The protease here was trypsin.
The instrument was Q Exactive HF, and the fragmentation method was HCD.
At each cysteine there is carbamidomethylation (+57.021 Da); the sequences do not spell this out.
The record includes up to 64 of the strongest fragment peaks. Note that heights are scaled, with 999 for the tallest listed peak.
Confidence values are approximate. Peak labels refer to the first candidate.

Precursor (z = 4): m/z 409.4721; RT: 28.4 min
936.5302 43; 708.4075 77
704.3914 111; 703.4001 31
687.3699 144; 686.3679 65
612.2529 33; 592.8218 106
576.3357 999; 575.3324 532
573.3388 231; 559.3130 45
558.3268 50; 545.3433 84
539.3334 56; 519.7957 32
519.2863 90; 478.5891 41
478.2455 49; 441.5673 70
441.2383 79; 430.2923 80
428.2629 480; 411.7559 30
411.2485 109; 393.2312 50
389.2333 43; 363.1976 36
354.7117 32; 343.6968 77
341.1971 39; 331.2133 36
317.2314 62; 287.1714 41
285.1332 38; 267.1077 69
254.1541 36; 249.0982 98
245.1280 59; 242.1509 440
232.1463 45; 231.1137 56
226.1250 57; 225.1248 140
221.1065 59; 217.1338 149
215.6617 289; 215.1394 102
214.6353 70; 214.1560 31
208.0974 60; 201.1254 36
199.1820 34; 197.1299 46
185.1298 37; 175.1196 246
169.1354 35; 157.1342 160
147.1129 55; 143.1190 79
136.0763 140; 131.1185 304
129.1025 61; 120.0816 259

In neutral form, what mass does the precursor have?
Taking the proton mass 1.00728 off the m/z and then multiplying by 4 gives 1633.859 Da.

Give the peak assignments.
mz,ion
175.1196,y1
317.2314,y2
215.6617,y3++
545.3433,y4
708.4075,y5
354.7117,y5++
411.2485,y6++
936.5302,y7
519.2863,y8++
592.8218,y9++
441.2383,y10+++
185.1298,b2
157.1342,a2
120.0816,F immonium
136.0763,Y immonium

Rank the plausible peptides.
ALEHFTDLYDIK(+14.02)R
Certainty: 90%